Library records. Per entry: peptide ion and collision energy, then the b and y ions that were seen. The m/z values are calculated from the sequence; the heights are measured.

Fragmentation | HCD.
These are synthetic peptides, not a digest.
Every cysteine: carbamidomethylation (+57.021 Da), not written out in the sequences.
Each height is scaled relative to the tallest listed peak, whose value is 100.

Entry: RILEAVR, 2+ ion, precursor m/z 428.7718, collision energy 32
[175.12, 100] [y1],
[256.66, 2] [b4(2+)],
[270.19, 3] [b2],
[274.19, 3] [y2],
[292.18, 1] [b5(2+)],
[345.22, 31] [y3],
[383.28, 7] [b3],
[474.27, 10] [y4],
[512.32, 38] [b4],
[583.36, 57] [b5],
[587.35, 37] [y5],
[682.42, 25] [b6],
[700.44, 32] [y6]

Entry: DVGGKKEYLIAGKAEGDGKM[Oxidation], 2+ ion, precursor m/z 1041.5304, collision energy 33
[166.05, 13] [y1],
[215.10, 10] [b2],
[272.12, 8] [b3],
[294.15, 15] [y2],
[329.15, 18] [b4],
[351.17, 56] [y3],
[457.24, 21] [b5],
[466.20, 10] [y4],
[523.22, 41] [y5],
[585.34, 31] [b6],
[652.26, 18] [y6],
[680.39, 5] [b13(2+)],
[714.38, 36] [b7],
[715.90, 5] [b14(2+)],
[723.30, 36] [y7],
[780.43, 8] [b15(2+)],
[808.94, 8] [b16(2+)],
[813.41, 5] [y15(2+)],
[851.39, 8] [y8],
[866.45, 31] [b17(2+)],
[877.44, 36] [b8],
[894.96, 8] [b18(2+)],
[905.97, 5] [y17(2+)],
[908.41, 41] [y9],
[934.48, 15] [y18(2+)],
[959.01, 100] [b19(2+)],
[979.45, 49] [y10],
[984.02, 18] [y19(2+)],
[990.53, 46] [b9],
[1092.54, 31] [y11],
[1103.61, 49] [b10],
[1174.65, 31] [b11],
[1205.62, 15] [y12],
[1231.67, 10] [b12],
[1359.76, 15] [b13],
[1368.68, 15] [y13],
[1430.80, 13] [b14],
[1497.73, 15] [y14],
[1559.84, 15] [b15],
[1616.86, 8] [b16],
[1625.82, 10] [y15],
[1731.89, 13] [b17]

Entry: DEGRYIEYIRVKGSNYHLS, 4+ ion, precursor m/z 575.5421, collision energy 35
[106.05, 15] [y1],
[110.07, 67] [H immonium],
[219.13, 30] [y2],
[229.60, 1] [b4(2+)],
[245.08, 21] [b2],
[311.14, 4] [b5(2+)],
[356.19, 12] [y3],
[367.68, 1] [b6(2+)],
[432.20, 4] [b7(2+)],
[458.20, 11] [b4],
[479.59, 6] [y12(3+)],
[519.26, 5] [y4],
[522.61, 2] [y13(3+)],
[527.28, 4] [b13(3+)],
[556.29, 6] [b14(3+)],
[560.30, 4] [y14(3+)],
[621.26, 23] [b5],
[633.30, 4] [y5],
[637.35, 8] [y11(2+)],
[648.32, 5] [b10(2+)],
[648.66, 1] [b16(3+)],
[685.70, 100] [y17(3+)],
[694.34, 92] [b17(3+)],
[697.86, 2] [b11(2+)],
[718.89, 17] [y12(2+)],
[728.71, 6] [y18(3+)],
[732.04, 4] [b18(3+)],
[734.35, 12] [b6],
[761.90, 6] [b12(2+)],
[777.35, 2] [y7],
[783.41, 15] [y13(2+)],
[790.41, 4] [b13(2+)],
[833.93, 2] [b14(2+)],
[863.39, 10] [b7],
[890.95, 4] [b15(2+)],
[972.48, 10] [b16(2+)]

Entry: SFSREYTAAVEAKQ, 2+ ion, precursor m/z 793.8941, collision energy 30
[147.08, 40] [y1],
[275.17, 61] [y2],
[346.21, 43] [y3],
[471.72, 9] [b8(2+)],
[475.25, 22] [y4],
[507.24, 28] [b9(2+)],
[556.77, 12] [b10(2+)],
[574.32, 11] [y5],
[607.28, 7] [b5],
[621.29, 15] [b11(2+)],
[645.36, 6] [y6],
[676.84, 4] [y12(2+)],
[720.86, 4] [b13(2+)],
[770.35, 5] [b6],
[871.39, 10] [b7],
[942.43, 17] [b8],
[1013.47, 60] [b9],
[1112.54, 54] [b10],
[1241.58, 100] [b11],
[1312.62, 95] [b12],
[1440.71, 14] [b13]